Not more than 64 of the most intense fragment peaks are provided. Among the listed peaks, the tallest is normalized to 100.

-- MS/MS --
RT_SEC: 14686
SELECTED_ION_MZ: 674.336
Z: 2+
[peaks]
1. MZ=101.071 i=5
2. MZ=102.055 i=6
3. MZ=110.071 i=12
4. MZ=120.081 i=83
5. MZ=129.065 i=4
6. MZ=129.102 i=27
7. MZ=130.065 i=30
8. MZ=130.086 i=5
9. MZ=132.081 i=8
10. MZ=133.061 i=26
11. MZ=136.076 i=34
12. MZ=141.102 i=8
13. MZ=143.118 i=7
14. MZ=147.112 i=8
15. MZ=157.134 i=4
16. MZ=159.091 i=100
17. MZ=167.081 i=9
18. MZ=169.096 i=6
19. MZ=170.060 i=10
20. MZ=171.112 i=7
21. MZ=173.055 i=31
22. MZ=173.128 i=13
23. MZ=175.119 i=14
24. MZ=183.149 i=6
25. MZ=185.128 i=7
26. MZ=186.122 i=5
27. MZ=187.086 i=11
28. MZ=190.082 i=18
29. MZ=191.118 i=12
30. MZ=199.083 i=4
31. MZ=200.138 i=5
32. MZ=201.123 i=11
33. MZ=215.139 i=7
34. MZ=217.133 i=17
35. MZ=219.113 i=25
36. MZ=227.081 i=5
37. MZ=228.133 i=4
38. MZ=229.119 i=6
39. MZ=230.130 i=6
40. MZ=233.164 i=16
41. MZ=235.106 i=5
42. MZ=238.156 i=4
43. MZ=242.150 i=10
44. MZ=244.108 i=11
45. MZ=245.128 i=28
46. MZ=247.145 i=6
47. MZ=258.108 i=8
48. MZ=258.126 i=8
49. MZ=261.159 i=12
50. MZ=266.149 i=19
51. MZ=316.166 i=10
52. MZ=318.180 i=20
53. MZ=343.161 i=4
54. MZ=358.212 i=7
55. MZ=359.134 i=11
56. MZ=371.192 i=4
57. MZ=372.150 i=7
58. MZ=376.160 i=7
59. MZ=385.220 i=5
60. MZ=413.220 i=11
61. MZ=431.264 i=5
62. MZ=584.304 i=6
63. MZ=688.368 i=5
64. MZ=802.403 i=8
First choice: FAVLQENVAWGN
Match confidence: almost certain
Mods: none
Monoisotopic mass: 1346.6619 Da
Cleavages seen: 8 of 11
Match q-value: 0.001
Neutral mass: 1346.657 Da
Residues the ladder does not order: F1-A2, Q5-E6, V8-A9
Assignments:
- immonium W, 159.091
- immonium F, 120.081
- y2-NH3, 173.055
- y1, 133.061
- b2, 219.113
- b3, 318.180
- y2, 190.082
- a2, 191.118
- internal WG, 244.108
- y3-NH3, 359.134
- internal LQ, 242.150
- b7, 802.403
- internal QE, 258.108
- internal AV, 171.112
- y3, 376.160
- internal AV-CO, 143.118
- internal QEN, 372.150
- immonium E, 102.055
- immonium Q, 101.071
- b4, 431.264
- b6, 688.368
- internal ENV, 343.161
- internal LQE, 371.192

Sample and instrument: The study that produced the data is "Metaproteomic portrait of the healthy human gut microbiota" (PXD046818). Recorded for this sample: organism: human gut metagenome; material: feces; clinical group: healthy. Enzyme used for proteolysis: trypsin. Run on orbitrap, fragmented with HCD.